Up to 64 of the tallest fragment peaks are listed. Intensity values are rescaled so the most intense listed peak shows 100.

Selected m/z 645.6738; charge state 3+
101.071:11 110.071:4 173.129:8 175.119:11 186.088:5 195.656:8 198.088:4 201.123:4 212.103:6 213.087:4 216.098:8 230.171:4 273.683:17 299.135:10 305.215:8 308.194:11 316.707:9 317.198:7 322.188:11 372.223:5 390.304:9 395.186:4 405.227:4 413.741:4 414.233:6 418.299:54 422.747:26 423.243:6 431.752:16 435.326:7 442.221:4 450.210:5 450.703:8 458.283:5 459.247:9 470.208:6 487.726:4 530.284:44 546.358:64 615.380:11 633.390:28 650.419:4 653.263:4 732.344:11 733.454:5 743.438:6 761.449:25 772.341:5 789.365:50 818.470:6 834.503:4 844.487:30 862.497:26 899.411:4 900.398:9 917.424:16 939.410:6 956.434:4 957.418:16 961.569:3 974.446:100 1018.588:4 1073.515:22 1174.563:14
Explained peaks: y1 +R at 175.119 | y2 +F at 322.188 | y3 +H at 459.247 | y4 +A at 530.284 | y6 +SD at 732.344 | y7 +G at 789.365 | y7(2+) at 395.186 | y8 +Q at 917.424 | y9 +G at 974.446 | y9(2+) at 487.726 | y10 +V at 1073.515 | y11 +T at 1174.563 | b1 +[+304.2071]-I at 418.299 | b2 +Q at 546.358 | b3 +S at 633.390 | b4 +Q at 761.449 | b5 +T at 862.497 | b6 +V at 961.569 | b7 +G at 1018.588 | y3-NH3 at 442.221 | y7-NH3 at 772.341 | y8-H2O at 899.411 | y8-NH3 at 900.398 | y8-H2O(2+) at 450.210 | y8-NH3(2+) at 450.703 | y9-H2O at 956.434 | y9-NH3 at 957.418 | b3-H2O at 615.380 | b4-H2O at 743.438 | b5-H2O at 844.487 | a1 at 390.304 | a4 at 733.454 | a5 at 834.503 | int(TV-CO) at 173.129 | int(GQ) at 186.088 | int(QS-H2O) at 198.088 | int(TV) at 201.123 | int(QS) at 216.098 | immonium Q at 101.071 | immonium H at 110.071 | tag ion at 305.215
Putative peptide: [+304.2071]-IQSQTVGQGSDAHFR
Posterior probability: 0.99
Molecular formula: C76[13C]7H132N24[15N]2O27
Calculated monoisotopic mass: 1933.9931 Da
Mass error: +3.4 ppm
Bond coverage: 13 of 14
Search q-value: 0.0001
From protein: Titin (Ttn, A2ASS6)
Position in protein: 2090-2104
Species: Mus musculus
Measured neutral mass: 1934.000 Da

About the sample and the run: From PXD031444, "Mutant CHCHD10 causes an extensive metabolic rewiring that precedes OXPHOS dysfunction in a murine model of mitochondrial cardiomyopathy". The analysed material came from Mus musculus. Conditions of this sample: material: heart. The digestion used trypsin. Spectra from Orbitrap Fusion Lumos, fragmentation method HCD.